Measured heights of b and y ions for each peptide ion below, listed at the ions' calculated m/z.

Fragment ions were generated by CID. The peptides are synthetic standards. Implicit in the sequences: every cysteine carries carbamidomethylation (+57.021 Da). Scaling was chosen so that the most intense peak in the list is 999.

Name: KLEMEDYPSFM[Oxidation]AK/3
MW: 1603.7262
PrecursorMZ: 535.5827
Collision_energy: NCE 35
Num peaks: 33
183.096 3 y3++
186.118 1 b3++
218.150 6 y2
242.186 9 b2
256.630 4 y4++
300.147 2 y5++
348.673 999 y6++
365.185 12 y3
371.229 20 b3
373.673 26 b6++
430.205 57 y7++
455.205 245 b7++
487.718 12 y8++
502.269 19 b4
503.731 115 b8++
512.254 49 y4
547.247 20 b9++
599.286 139 y5
617.760 14 y10++
620.781 7 b10++
631.312 40 b5
682.281 9 y11++
694.299 14 b11++
696.339 510 y6
729.818 43 b12++
738.823 9 y12++
746.339 644 b6
859.402 12 y7
909.402 531 b7
974.429 3 y8
1093.487 1 b9
1103.471 1 y9
1234.512 1 y10

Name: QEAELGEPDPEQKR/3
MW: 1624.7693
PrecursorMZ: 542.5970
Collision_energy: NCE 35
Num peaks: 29
175.119 42 y1
216.140 70 y3++
258.108 21 b2
303.214 18 y2
329.146 963 b3
329.188 963 y5++
386.701 34 y6++
431.272 65 y3
435.227 948 y7++
458.188 65 b4
499.749 145 y8++
528.259 999 y9++
560.315 47 y4
571.272 19 b5
584.801 668 y10++
628.294 63 b6
649.323 326 y11++
657.368 150 y5
684.841 298 y12++
726.336 26 b13++
749.363 38 y13++
757.336 37 b7
772.395 45 y6
854.389 22 b8
869.448 68 y7
969.416 27 b9
998.490 4 y8
1055.512 1 y9
1195.511 1 b11

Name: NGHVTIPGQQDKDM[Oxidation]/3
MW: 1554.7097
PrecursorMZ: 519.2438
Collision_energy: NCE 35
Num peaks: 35
155.069 3 b3++
166.053 27 y1
172.072 5 b2
205.091 1 y3++
255.127 6 b5++
281.080 30 y2
309.131 7 b3
311.669 8 b6++
326.634 30 y5++
360.195 33 b7++
388.706 19 b8++
390.663 47 y6++
408.199 17 b4
409.175 31 y3
419.174 5 y7++
452.735 260 b9++
467.700 999 y8++
524.202 24 y4
524.242 24 y9++
574.278 17 b11++
574.766 17 y10++
622.331 437 b6
624.300 26 y11++
638.326 24 b12++
652.261 167 y5
695.839 85 b13++
719.383 3 b7
721.341 6 y13++
776.405 59 b8
780.319 12 y6
837.341 26 y7
904.464 24 b9
934.393 17 y8
1147.549 1 b11
1148.525 1 y10

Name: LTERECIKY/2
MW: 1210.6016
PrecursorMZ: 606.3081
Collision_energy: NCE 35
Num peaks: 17
182.081 42 y1
215.139 22 b2
250.645 3 b4++
292.149 1 y4++
310.176 1 y2
315.166 4 b5++
434.721 16 y6++
499.242 12 y7++
515.771 999 b8++
583.291 109 y4
629.325 2 b5
712.333 4 y5
789.356 46 b6
902.440 25 b7
997.477 2 y7
1030.535 28 b8
1098.525 1 y8

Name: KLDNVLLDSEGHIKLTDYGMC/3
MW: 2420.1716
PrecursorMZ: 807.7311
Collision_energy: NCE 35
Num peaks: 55
236.132 1 b4++
242.186 4 b2
310.089 42 y2
342.208 6 b6++
357.213 30 b3
367.110 32 y3
456.263 6 b8++
471.256 9 b4
494.217 5 y8++
530.174 68 y4
564.301 9 b10++
570.325 38 b5
619.289 34 y10++
645.201 40 y5
647.800 66 y11++
661.341 149 b12++
683.409 51 b6
712.321 13 y12++
717.883 145 b13++
746.248 42 y6
755.837 133 y13++
781.930 81 b14++
796.493 54 b7
813.350 6 y14++
838.473 74 b15++
859.332 30 y7
869.892 15 y15++
888.996 111 b16++
911.520 117 b8
926.434 74 y16++
946.510 233 b17++
975.969 22 y17++
987.427 106 y8
998.552 15 b9
1028.042 277 b18++
1032.990 38 y18++
1056.552 283 b19++
1090.504 106 y19++
1100.511 56 y9
1122.073 999 b20++
1127.594 39 b10
1147.046 162 y20++
1184.616 32 b11
1237.570 16 y10
1294.592 15 y11
1321.675 19 b12
1423.634 2 y12
1434.759 36 b13
1510.667 3 y13
1562.854 5 b14
1625.693 2 y14
1675.938 4 b15
1738.777 1 y15
1851.862 1 y16
1892.012 1 b17